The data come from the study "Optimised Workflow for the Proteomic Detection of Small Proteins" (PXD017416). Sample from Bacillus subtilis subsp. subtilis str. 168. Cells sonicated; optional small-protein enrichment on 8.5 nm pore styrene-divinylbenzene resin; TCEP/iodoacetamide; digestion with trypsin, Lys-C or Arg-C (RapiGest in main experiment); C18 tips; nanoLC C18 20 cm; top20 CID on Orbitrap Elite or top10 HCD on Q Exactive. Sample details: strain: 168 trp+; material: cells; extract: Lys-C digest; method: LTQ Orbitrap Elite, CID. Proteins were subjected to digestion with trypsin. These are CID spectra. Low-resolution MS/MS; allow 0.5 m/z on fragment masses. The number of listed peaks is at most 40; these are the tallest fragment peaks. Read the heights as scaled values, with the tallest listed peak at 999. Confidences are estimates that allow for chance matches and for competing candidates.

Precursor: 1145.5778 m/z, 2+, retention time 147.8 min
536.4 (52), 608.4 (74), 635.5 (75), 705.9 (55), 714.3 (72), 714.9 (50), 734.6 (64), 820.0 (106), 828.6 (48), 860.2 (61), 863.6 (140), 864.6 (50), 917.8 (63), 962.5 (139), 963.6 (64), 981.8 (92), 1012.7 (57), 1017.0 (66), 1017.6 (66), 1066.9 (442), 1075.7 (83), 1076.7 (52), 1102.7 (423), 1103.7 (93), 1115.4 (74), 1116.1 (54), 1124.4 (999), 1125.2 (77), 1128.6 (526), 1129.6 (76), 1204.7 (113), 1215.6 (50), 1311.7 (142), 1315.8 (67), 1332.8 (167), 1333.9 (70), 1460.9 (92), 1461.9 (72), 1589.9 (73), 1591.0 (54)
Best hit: [Carbamyl]-DVAGADEEKQELVEVVEFLK (0.85)
PTMs: carbamylation on the N-terminus | Bond coverage: 14 of 19 | Species: Bacillus subtilis | Precursor neutral mass: 2289.141 Da
Peak identities:
| m/z | ion |
|---|---|
| 536.4 | y4 |
| 608.4 | b11²⁺ |
| 635.5 | y5 |
| 734.6 | y6 |
| 860.2 | y14²⁺ |
| 863.6 | y7 |
| 864.6 | y7 isotope |
| 962.5 | y8 |
| 963.6 | y8 isotope |
| 981.8 | y17²⁺ |
| 1017.0 | y18²⁺ |
| 1066.9 | y19²⁺ |
| 1075.7 | y9 |
| 1076.7 | y9 isotope |
| 1204.7 | y10 |
| 1215.6 | b11 |
| 1311.7 | b12-NH3 |
| 1315.8 | y11-NH3 |
| 1332.8 | y11 |
| 1333.9 | y11 isotope |
| 1460.9 | y12 |
| 1461.9 | y12 isotope |
| 1589.9 | y13 |
| 1591.0 | y13 isotope |